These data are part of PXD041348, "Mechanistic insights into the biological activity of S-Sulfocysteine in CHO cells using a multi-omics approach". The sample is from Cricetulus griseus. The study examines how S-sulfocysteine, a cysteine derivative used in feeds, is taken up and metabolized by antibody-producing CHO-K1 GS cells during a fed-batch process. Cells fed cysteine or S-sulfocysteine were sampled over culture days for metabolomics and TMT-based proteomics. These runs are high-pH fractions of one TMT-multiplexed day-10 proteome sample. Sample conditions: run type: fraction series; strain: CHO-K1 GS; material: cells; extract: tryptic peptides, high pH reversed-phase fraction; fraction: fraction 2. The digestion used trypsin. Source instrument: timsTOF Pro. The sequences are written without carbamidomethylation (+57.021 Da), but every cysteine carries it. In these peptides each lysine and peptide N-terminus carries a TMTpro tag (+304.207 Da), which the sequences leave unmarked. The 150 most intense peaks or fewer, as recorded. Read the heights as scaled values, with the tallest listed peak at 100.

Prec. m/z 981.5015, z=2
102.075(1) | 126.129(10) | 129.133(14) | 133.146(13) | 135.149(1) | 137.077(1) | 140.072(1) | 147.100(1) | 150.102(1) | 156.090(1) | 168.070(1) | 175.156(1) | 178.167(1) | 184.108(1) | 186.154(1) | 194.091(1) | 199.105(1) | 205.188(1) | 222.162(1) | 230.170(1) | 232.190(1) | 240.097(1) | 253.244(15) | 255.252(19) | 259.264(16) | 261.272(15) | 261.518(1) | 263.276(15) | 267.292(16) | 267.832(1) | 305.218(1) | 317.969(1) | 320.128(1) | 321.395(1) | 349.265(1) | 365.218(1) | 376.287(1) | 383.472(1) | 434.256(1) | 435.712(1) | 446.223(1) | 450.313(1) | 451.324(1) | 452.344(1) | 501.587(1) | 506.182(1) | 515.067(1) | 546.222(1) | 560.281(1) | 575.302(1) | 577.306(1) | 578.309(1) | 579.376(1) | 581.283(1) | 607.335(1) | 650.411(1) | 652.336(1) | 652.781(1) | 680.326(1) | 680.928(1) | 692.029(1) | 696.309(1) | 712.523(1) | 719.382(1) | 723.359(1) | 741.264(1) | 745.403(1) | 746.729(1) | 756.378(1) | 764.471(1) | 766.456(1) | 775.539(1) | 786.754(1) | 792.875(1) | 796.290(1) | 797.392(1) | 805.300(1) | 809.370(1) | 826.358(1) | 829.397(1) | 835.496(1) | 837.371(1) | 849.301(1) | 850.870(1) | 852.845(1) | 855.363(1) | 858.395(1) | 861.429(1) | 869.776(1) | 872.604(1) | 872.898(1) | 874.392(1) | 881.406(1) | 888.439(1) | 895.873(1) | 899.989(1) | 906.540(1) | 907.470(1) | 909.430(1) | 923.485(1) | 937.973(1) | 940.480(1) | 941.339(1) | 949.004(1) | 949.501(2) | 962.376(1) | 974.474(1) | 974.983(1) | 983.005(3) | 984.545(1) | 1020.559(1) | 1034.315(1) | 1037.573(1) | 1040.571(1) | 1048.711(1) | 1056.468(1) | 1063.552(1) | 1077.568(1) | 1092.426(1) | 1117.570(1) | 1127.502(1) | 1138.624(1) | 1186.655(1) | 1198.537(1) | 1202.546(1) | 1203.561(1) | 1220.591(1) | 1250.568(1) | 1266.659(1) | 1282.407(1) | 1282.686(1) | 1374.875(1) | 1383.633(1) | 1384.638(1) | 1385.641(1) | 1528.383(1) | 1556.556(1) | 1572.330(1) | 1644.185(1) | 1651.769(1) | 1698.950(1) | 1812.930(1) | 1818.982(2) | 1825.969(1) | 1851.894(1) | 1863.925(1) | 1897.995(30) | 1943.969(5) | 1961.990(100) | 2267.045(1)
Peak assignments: 451.32: y(1) +K | 579.38: y(2) +Q | 650.41: y(3) +A | 764.47: y(4) +N | 835.50: y(5) +A | 906.54: y(6) +A | 1037.57: y(7) +M | 1138.62: y(8) +T | 1266.66: y(9) +Q | 434.26: b(1) +E | 581.28: b(2) +M[+15.9949] | 696.31: b(3) +D | 1056.47: b(6) +QTM | 1127.50: b(7) +A | 1198.54: b(8) +A | 1383.63: b(10) +NA | 1020.56: y(7)-NH3 | 861.43: b(5)-CH4SO | 949.50: parent-CH4SO++ | 1961.99: parent | 126.13: tag reporter | 129.13: tag reporter | 133.15: tag reporter | 135.15: tag reporter
Candidate peptides:
- EM[+15.9949]DQTMAANAQK	35%
- EMDQTM[+15.9949]AANAQK	20%
Same sequence; the site is what is uncertain.
Measured neutral mass: 1960.988 Da